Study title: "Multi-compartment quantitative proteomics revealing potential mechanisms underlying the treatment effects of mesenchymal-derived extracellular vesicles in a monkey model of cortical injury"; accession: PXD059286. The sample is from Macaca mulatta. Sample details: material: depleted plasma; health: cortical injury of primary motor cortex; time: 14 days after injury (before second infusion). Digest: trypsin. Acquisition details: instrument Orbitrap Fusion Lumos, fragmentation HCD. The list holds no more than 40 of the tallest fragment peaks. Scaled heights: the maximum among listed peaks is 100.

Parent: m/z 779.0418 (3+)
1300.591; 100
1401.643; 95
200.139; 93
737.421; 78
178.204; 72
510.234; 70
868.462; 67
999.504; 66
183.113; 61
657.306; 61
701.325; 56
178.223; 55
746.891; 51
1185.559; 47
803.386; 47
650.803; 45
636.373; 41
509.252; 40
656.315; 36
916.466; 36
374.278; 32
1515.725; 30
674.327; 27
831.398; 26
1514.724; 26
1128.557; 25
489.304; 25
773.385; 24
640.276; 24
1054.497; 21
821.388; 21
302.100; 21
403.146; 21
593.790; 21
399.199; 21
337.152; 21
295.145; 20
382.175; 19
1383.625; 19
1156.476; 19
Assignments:
y3 +KVK	374.278
y4 +D	489.304
y5 +F	636.373
y6 +T	737.421
y7 +M	868.462
y8 +M	999.504
y10 +GE	1185.559
y11 +N(deam)	1300.591
y11++	650.803
y12 +T	1401.643
y12++	701.325
y13 +L	1514.724
y14++ +F	831.398
y18++	1054.497
b4	399.199
b6 +QF	674.327
b7 +F	821.388
y12-H2O	1383.625
b4-NH3	382.175
b5-H2O	509.252
b5-NH3	510.234
b6-H2O	656.315
b6-NH3	657.306
b7-H2O	803.386
b8-H2O	916.466
a2	200.139
int. FF	295.145
int. N(deam)GE	302.100
int. TN(deam)GE	403.146
y13 13C	1515.725
ID: QVGNQFFLTN(deam)GEMMTFDKVK
Certainty: 0.99
Also possible: n/a
PTMs: deamidation on N10; Theoretical neutral mass: 2334.1024 Da; Bonds covered: 13 of 19; Neutral mass: 2334.104 Da; Order not shown by the fragments: Q1-V2, G3-N4, Q5-F6, G11-E12, K18-K20